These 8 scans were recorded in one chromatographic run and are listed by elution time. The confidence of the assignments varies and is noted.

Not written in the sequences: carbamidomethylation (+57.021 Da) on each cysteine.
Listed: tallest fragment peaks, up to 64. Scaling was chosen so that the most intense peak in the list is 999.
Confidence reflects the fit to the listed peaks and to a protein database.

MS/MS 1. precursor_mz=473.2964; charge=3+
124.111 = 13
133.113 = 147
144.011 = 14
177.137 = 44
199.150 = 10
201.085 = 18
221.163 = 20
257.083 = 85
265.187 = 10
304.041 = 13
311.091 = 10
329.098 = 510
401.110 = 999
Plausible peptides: no reliable match

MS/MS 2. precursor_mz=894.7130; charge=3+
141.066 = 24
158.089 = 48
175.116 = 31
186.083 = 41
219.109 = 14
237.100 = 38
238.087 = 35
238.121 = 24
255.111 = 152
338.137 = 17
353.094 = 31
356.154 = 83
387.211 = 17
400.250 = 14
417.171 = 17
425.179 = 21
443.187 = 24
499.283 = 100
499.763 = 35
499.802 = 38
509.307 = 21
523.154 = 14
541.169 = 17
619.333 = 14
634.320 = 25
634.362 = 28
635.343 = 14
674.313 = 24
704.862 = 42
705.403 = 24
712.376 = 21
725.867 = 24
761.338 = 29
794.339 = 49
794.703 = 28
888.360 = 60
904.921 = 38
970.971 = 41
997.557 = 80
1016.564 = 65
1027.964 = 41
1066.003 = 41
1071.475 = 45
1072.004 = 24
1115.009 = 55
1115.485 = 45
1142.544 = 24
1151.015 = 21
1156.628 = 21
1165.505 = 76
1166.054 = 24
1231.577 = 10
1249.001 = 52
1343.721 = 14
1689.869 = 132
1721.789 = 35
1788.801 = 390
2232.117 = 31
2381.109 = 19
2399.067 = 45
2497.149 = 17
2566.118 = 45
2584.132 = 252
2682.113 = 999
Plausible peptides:
  NAS[Phospho]TSSDMSSLASQGT[Phospho]PSNSAPLRR [0.55]
  NAS[Phospho]TSSDMSSLAS[Phospho]QGTPSNSAPLRR [0.20]
  none of these [0.25]
These differ only in where the modification sits.
Fragment annotation under the best match: 2682.113 (prec) | 255.111 (b3-H3PO4) | 499.283 (y9(2+)) | 356.154 (b4-H3PO4) | 997.557 (y9) | 1165.505 (y22(2+)) | 1115.009 (y21(2+)) | 1249.001 (y23(2+)) | 158.089 (a2) | 1071.475 (y20(2+)) | 2399.067 (y23-H3PO4) | 186.083 (b2) | 1066.003 (y21-H3PO4(2+)) | 1027.964 (y19(2+)) | 904.921 (y17(2+)) | 1721.789 (y16) | 175.116 (y1) | 443.187 (b5-H3PO4) | 712.376 (y14-H3PO4(2+)) | 541.169 (b5) | 523.154 (b5-H2O)

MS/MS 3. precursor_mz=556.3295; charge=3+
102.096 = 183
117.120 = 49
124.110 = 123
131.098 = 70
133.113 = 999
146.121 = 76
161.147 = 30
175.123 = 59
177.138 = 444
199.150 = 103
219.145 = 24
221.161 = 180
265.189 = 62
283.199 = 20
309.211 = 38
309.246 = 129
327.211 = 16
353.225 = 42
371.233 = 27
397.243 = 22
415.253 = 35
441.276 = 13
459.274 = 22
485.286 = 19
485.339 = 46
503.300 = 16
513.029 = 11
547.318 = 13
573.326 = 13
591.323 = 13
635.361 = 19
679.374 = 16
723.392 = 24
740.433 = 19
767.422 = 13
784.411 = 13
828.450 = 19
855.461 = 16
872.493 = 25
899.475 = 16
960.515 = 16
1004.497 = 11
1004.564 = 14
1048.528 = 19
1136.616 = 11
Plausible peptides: not identified

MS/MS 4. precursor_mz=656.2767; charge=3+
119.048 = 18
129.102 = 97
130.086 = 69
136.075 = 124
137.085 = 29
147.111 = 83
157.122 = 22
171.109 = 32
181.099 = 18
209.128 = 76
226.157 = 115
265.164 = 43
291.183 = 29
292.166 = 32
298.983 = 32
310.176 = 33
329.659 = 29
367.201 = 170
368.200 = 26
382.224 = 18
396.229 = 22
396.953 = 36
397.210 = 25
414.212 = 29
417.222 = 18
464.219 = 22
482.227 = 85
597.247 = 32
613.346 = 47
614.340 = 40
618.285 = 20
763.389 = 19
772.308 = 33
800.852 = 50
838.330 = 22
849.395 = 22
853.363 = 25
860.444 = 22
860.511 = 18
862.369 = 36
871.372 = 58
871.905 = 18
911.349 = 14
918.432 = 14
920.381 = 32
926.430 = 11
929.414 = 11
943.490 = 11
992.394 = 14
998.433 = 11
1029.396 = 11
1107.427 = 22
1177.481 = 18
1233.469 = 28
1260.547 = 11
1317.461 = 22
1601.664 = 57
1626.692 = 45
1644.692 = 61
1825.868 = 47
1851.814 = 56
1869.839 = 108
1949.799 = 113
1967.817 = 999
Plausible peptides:
  KPTSGGGRY[Phospho]EQEDDGYK [0.75]
  KPTS[Phospho]GGGRYEQEDDGYK [0.10]
  KPT[Phospho]SGGGRYEQEDDGYK [0.05]
These differ only in where the modification sits.
Fragment annotation under the best match: 367.201 (y3) | 136.075 (imm(Y)) | 226.157 (b2) | 129.102 (y1-H2O) | 482.227 (y4) | 147.111 (y1) | 209.128 (b2-NH3) | 130.086 (y1-NH3) | 310.176 (y2) | 292.166 (y2-H2O) | 597.247 (y5) | 397.210 (b4-NH3) | 396.229 (b4-H2O) | 464.219 (y4-H2O) | 911.349 (y16-NH3(2+))

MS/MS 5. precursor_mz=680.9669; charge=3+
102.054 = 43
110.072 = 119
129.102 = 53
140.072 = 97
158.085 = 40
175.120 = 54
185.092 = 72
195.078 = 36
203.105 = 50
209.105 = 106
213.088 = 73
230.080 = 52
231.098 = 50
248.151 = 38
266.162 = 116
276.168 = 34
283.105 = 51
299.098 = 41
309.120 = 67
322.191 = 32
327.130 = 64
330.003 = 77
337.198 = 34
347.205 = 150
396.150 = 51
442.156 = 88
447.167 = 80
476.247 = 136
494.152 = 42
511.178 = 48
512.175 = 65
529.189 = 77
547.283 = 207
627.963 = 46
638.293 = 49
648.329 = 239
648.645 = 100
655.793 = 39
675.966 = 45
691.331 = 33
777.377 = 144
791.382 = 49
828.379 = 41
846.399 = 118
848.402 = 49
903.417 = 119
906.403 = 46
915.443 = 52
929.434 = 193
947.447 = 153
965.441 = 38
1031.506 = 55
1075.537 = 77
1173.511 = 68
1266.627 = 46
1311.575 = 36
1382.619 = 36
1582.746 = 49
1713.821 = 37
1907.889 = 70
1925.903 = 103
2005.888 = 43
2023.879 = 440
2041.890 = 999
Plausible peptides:
  ETNDSLAHKTS[Phospho]ETAEATR [0.90]
  ETNDSLAHKT[Phospho]SETAEATR [0.05]
These differ only in where the modification sits.
Modified residues: phosphorylation on S11; Chemical formula: C78H130N25O37P; Mass error: -0.4 ppm
Fragment annotation under the best match: 648.329 (y6) | 547.283 (y5) | 947.447 (y9-H3PO4) | 347.205 (y3) | 777.377 (y7) | 476.247 (y4) | 110.072 (imm(H)) | 846.399 (y8-H3PO4) | 442.156 (b4-H2O) | 1075.537 (y10-H3PO4) | 529.189 (b5-H2O) | 213.088 (b2-H2O) | 1173.511 (y10) | 327.130 (b3-H2O) | 175.120 (y1) | 203.105 (a2) | 231.098 (b2) | 791.382 (y14(2+)) | 102.054 (a1) | 655.793 (y11(2+)) | 276.168 (y2) | 337.198 (internal-AHK) | 322.191 (internal-LAH)

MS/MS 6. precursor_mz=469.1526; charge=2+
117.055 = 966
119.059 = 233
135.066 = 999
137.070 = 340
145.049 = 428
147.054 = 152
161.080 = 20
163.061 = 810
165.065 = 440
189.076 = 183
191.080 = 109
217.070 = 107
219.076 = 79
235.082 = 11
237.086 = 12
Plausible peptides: unidentified

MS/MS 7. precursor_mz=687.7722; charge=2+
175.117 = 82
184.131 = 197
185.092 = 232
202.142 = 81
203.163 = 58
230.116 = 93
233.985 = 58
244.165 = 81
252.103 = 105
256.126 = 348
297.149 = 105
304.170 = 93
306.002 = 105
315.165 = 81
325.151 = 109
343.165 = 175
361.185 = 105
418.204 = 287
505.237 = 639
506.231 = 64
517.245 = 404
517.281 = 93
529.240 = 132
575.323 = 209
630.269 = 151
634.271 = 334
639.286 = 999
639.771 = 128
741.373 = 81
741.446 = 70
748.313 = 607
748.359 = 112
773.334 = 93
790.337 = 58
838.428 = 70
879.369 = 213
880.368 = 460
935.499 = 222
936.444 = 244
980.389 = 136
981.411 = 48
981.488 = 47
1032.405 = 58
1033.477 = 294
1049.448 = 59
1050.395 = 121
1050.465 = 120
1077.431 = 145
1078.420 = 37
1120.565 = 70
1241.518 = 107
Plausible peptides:
  GGLST[Phospho]MNESGGER [0.55]
  GGLS[Phospho]TMNESGGER [0.45]
These differ only in where the modification sits.
Fragment annotation under the best match: 505.237 (y5) | 748.313 (y7) | 634.271 (y6) | 418.204 (y4) | 879.369 (y8) | 529.240 (b6-H3PO4) | 361.185 (y3) | 175.117 (y1) | 315.165 (b4) | 1049.448 (y10-H3PO4)

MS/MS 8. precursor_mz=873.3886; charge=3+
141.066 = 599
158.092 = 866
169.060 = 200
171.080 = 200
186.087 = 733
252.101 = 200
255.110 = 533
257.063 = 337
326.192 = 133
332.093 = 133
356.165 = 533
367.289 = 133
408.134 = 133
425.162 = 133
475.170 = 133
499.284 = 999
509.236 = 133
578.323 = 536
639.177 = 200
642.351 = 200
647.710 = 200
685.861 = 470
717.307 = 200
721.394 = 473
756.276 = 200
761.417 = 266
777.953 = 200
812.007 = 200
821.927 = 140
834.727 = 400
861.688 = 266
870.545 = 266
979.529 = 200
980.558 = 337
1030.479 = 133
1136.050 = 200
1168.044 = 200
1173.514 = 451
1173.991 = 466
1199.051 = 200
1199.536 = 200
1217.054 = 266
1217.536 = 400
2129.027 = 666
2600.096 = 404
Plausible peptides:
  NASTSSDM[Oxidation]S[Phospho]SLASQGTPSNSAPLRR [0.25]
  NASTSS[Phospho]DM[Oxidation]SSLASQGTPSNSAPLRR [0.20]
  NASTSSDM[Oxidation]SS[Phospho]LASQGTPSNSAPLRR [0.20]
  NASTS[Phospho]SDM[Oxidation]SSLASQGTPSNSAPLRR [0.10]
  none of these [0.25]
These differ only in where the modification sits.
Fragment annotation under the best match: 499.284 (y9(2+)) | 158.092 (a2) | 186.087 (b2) | 578.323 (y11(2+)) | 255.110 (b3-H2O) | 356.165 (b4-H2O) | 721.394 (y14(2+)) | 685.861 (y13(2+)) | 1173.514 (y22(2+)) | 1217.054 (y23(2+)) | 169.060 (b2-NH3) | 642.351 (y12(2+)) | 979.529 (y9-H2O) | 1168.044 (y23-H3PO4(2+)) | 1030.479 (y20-H3PO4(2+))

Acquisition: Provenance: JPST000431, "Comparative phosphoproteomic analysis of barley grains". The study asks how abscisic acid signalling through protein phosphorylation changes during after-ripening, when barley seed dormancy is lost. Phosphoproteomes of embryos from barley grains were compared. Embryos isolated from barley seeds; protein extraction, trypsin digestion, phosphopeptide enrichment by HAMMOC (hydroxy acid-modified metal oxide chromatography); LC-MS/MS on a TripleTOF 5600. Conditions of this sample: organism: Hordeum vulgare; material: seed embryo; extract: phosphopeptide enrichment (HAMMOC). The protease here was trypsin. Analysis was carried out on TripleTOF 5600.